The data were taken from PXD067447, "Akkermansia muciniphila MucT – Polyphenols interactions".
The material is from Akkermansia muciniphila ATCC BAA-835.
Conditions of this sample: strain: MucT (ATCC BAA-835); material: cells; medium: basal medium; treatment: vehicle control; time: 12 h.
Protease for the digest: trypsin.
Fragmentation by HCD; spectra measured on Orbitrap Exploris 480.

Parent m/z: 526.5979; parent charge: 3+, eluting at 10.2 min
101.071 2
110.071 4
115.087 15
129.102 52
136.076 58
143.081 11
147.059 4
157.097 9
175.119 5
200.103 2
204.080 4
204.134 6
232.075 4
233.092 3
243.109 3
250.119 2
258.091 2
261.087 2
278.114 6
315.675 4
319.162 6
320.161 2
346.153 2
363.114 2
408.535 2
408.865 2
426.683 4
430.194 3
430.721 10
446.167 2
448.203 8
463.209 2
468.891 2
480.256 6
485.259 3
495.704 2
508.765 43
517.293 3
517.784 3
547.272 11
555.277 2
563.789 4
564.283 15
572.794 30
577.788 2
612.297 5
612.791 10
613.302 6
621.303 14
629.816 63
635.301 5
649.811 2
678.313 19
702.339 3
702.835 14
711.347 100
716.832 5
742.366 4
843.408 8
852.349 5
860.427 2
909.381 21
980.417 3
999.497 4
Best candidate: GVYNQGVTEQGNRR (0.99)
Mods: none
Chemical formula: C64H104N24O23
Monoisotopic mass: 1576.7706 Da
Precursor mass error: +0.8 ppm
Share of listed intensity explained: 70%
Backbone bonds with an ion: 8 of 13
From protein: Putative lipoprotein (Amuc_2001, B2UP41)
Protein's organism: Akkermansia muciniphila
Precursor neutral mass: 1576.772 Da
Stretches of unproven order: G1-V2, T8-E9, Q10-R13
Ions assigned:
175.119	y1
315.675	y5 2+
860.427	y7
430.721	y7 2+
480.256	y8 2+
508.765	y9 2+
572.794	y10 2+
629.816	y11 2+
711.347	y12 2+
157.097	b2
320.161	b3
702.339	b13 2+
485.259	y4-NH3
742.366	y6-NH3
843.408	y7-NH3
999.497	y9-NH3
563.789	y10-H2O 2+
564.283	y10-NH3 2+
621.303	y11-NH3 2+
702.835	y12-NH3 2+
129.102	a2
243.109	int(NQ)
250.119	int(YN-CO)
278.114	int(YN)
101.071	imm(Q)
136.076	imm(Y)